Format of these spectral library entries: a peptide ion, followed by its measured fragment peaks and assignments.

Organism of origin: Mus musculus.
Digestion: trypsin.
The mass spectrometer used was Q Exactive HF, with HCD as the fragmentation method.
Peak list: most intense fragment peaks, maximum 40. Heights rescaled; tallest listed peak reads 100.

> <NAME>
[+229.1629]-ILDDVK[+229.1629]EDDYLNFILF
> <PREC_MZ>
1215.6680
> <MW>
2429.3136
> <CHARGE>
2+
#m/z	Relative	ion
105.220	5
230.170	29	whole tag
262.119	5	internal NF
274.187	8
279.171	5	y2
288.203	7
315.260	13	a1
343.255	25	b1
375.203	7	internal LNF
456.339	9	b2
571.365	27	b3
636.385	7
658.398	8	a4
686.393	31	b4
693.898	24	b8²⁺
751.412	62	b9²⁺
785.461	5	b5
804.393	5
832.943	23	b10²⁺
875.488	9
889.485	26	b11²⁺
932.514	10
937.999	7	b12-NH3²⁺
938.500	9	b12-NH3²⁺ M+1
946.507	100	b12²⁺
998.038	8
1006.044	26
1006.545	38
1011.536	6	b13-NH3²⁺
1020.042	53	b13²⁺
1020.543	79	b13²⁺ M+1
1054.574	7
1062.584	5
1063.089	9
1068.573	8
1076.584	13	b14²⁺
1077.085	25	b14²⁺ M+1
1133.628	7
1207.645	6
1501.819	6	b9
//
How sure: secure

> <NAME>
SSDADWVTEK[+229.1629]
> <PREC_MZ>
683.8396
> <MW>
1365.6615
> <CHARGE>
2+
#m/z	Relative	ion
159.059	5
159.092	12	imm. W
175.071	5	b2
175.119	5
187.071	5	internal DA
196.108	4
204.080	24
224.103	13
230.170	10	whole tag
258.160	4
272.088	10	b3-H2O
274.119	4	internal DW-CO
287.117	6
290.098	12	b3
302.098	7	internal DAD
302.114	4	internal DW
315.112	25
361.135	6	b4
376.276	27	y1
386.149	17
389.128	5	internal SDAD
458.152	7	b5-H2O
476.162	11	b5
505.319	19	y2
559.285	4
606.366	100	y3
623.274	4
662.241	6	b6
690.324	15
705.435	50	y4
754.323	7
805.351	22
853.352	4
869.348	10
891.514	19	y5
918.435	20
982.437	7
989.471	33
1006.540	11	y6
1053.471	9
//
How sure: secure

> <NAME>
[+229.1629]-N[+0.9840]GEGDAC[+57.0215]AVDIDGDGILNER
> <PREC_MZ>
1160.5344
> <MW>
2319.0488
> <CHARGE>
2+
#m/z	Relative	ion
138.055	12
168.066	5
175.119	13	y1
186.076	3
204.087	7
230.170	19	whole tag
248.181	14
273.212	10
290.087	3
304.161	3	y2
344.194	4
345.197	100	b1
376.276	4
401.179	4	y3-NH3
418.205	3	y3
531.255	7
550.341	4
701.394	84	y6
702.322	3
703.310	42	b5
774.347	6	b6
861.489	3
873.443	69	y8
934.377	7	b7
988.474	6	y9
1005.415	9	b8
1101.555	30	y10
1104.482	10	b9
1151.527	8	precursor-H2O²⁺
1216.582	8	y11
1219.511	26	b10
1315.652	3	y12
1332.599	4	b11
1386.688	4	y13
1447.623	22	b12
1617.755	17	y15
1619.668	14	b14
1789.798	4
1975.870	20	y19
2162.938	4
//
How sure: secure